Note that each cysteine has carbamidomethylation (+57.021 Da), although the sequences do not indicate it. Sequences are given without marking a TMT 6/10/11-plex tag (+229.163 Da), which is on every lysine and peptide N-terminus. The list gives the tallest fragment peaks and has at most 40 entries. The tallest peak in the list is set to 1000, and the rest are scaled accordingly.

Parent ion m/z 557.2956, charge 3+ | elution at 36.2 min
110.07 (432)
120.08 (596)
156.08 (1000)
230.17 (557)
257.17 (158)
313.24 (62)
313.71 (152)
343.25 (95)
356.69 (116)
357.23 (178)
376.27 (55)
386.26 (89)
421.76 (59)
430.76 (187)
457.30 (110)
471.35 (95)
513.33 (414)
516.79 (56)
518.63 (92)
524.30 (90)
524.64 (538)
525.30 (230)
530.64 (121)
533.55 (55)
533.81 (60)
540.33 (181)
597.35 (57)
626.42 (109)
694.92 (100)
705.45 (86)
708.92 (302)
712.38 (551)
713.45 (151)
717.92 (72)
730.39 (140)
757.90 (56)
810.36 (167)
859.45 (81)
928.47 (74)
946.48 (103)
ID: LNT(+79.97)GDFSLKH, 0.99
Modified residues: phosphorylation on T3
Elemental formula: C66[13C]8H119N16[15N]2O23P
Theoretical neutral mass: 1668.8642 Da
Precursor mass error: +0.5 ppm
Share of listed intensity explained: 83%
Cleavages seen: 8 of 9
Protein match: AKT1 substrate 1 (proline-rich) (akt1s1, E7EY34)
Location: 345-354
Organism: Danio rerio
Observed mass: 1668.865 Da
Residues whose order the peaks leave open: G4-D5
Annotation: [(110.07, "H immonium"), (120.08, "F immonium"), (156.08, "y1"), (230.17, "intact tag"), (257.17, "y2++"), (313.71, "y3++"), (343.25, "b1"), (357.23, "y4++"), (421.76, "y5-H2O++"), (430.76, "y5++"), (457.30, "b2"), (471.35, "int(LK)"), (513.33, "y2"), (516.79, "y7++"), (524.64, "p-H3PO4+++"), (540.33, "b3-H3PO4"), (597.35, "b4-H3PO4"), (626.42, "y3"), (705.45, "int(FSLK)"), (708.92, "b9-H3PO4++"), (712.38, "b5-H3PO4"), (713.45, "y4"), (757.90, "b9++"), (810.36, "b5"), (859.45, "b6-H3PO4"), (946.48, "b7-H3PO4")]

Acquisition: The sample derives from Danio rerio. Protein digestion was performed with trypsin. MS2 spectra: HCD, acquired on Q Exactive Plus.